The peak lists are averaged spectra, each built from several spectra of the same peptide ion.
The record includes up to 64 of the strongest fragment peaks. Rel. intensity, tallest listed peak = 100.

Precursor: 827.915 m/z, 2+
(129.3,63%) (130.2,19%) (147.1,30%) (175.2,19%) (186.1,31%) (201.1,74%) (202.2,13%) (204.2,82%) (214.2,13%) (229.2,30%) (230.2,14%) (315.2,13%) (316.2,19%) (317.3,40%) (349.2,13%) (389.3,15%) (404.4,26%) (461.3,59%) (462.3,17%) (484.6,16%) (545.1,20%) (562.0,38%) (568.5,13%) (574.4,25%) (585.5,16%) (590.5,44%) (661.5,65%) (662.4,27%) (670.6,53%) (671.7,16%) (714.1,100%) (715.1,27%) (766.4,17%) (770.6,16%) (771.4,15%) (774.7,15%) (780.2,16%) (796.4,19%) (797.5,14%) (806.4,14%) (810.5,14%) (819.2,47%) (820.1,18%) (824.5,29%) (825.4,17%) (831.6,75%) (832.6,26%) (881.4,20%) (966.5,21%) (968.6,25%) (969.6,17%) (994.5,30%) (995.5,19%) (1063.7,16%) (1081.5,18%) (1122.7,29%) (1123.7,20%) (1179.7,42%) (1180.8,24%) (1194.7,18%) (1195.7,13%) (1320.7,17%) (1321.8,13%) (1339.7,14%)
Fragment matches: 147.1 y1; 186.1 y2-H2O; 201.1 a2; 204.2 y2; 229.2 b2; 316.2 b3; 317.3 y3; 404.4 y4; 461.3 y5; 462.3 y5 13C; 562.0 y12++; 574.4 y6; 590.5 y13++; 661.5 y7; 662.4 y7 13C; 670.6 y14++; 714.1 y15++; 770.6 y16++; 796.4 a8; 806.4 b8-H2O; 819.2 prec-H2O++; 824.5 b8; 825.4 b8 13C; 831.6 y9; 832.6 y9 13C; 881.4 b9; 966.5 a10; 968.6 y10; 969.6 y10 13C; 994.5 b10; 995.5 b10 13C; 1081.5 b11; 1122.7 y12; 1123.7 y12 13C; 1179.7 y13; 1180.8 y13 13C; 1194.7 b12; 1195.7 b12 13C; 1320.7 b14-H2O; 1321.8 b14-H2O 13C; 1339.7 y14
Assignment: DISC[Carbamidomethyl]GPGHGISIGSLGK, 99%
Modifications: carbamidomethylation on C4
Molecular formula: C69H115N21O24S
Bond coverage: 15 of 16
Stretches of unproven order: P6-G7

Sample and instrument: The biological material was derived from Zea mays. Fragmentation mode: HCD. Fragments were measured at unit resolution, so match them within 0.5 m/z.